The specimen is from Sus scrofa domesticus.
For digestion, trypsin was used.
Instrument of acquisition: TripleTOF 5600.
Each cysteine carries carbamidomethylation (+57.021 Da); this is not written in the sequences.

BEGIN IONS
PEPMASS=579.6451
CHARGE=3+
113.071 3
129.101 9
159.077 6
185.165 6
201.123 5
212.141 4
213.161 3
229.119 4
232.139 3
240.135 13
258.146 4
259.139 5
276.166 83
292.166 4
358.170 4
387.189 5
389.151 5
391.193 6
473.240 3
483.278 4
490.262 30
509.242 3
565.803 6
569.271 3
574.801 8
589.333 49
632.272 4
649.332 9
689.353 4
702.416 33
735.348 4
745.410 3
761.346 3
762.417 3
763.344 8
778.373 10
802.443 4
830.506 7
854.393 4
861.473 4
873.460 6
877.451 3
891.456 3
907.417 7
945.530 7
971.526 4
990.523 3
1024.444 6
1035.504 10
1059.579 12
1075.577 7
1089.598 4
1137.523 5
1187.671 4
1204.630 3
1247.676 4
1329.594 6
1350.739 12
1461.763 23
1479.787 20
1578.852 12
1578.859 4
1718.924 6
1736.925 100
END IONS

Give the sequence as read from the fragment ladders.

The neutral mass of the precursor (m/z 579.6451, 3+) is 1735.913 Da.

y ladder, read from the C-terminal end, beginning with water plus a proton (19.018):
y2 276.166: +257.148 = a gap that fits E + K, or R + T (order open)
y3 391.193: +115.027 = D
y4 490.262: +99.069 = V
y5 589.333: +99.071 = V
y6 702.416: +113.083 = L/I
y7 830.506: +128.090 = K
y8 945.530: +115.024 = D
y9 1059.579: +114.049 = N
y10 1187.671: +128.092 = K
y11 1350.739: +163.068 = Y
y12 1479.787: +129.048 = E
y13 1578.852: +99.065 = V
Interval from the last y ion to the full peptide (MH+): 158.07 = a gap that fits A + S, or G + T (order open)

b series, N-terminal residue first, counted from a proton (1.007):
b2 159.077: +158.070 = a gap that fits A + S, or G + T (order open)
b3 258.146: +99.069 = V
b4 387.189: +129.043 = E
b(n) 907.417: +520.228 = a gap, not read here
b(n) 1035.504: +128.087 = K
b(n) 1247.676: +212.172 = a gap that fits L/I + V (order open)
b(n) 1461.763: +214.087 = a gap that fits D + V (order open)
End of the b ladder to MH+ - H2O: 257.15 = a gap that fits E + K, or R + T (order open)

Together the steps give [158.070]VEYKNDKLVVD[257.148], with each open stretch written as its mass. L = Leu or Ile.

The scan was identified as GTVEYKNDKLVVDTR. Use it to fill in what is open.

GT weighs 158.069, for the gap of 158.070.
TR weighs 257.149, for the gap of 257.148.
The whole peptide comes to 1735.910 Da, against 1735.913 measured.

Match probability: 99%
Annotated peaks: 276.166: y2 | 391.193: y3 | 490.262: y4 | 589.333: y5 | 702.416: y6 | 830.506: y7 | 945.530: y8 | 1059.579: y9 | 1187.671: y10 | 1350.739: y11 | 1479.787: y12 | 1578.852: y13 | 159.077: b2 | 258.146: b3 | 387.189: b4 | 907.417: b8 | 1035.504: b9 | 574.801: b10^2+ | 1247.676: b11 | 1461.763: b13 | 259.139: y2-NH3 | 473.240: y4-NH3 | 240.135: b3-H2O | 565.803: b10-H2O^2+ | 1736.925: prec | 185.165: int LV-CO | 201.123: int TV | 213.161: int LV | 229.119: int VE | 292.166: int YK | 358.170: int KND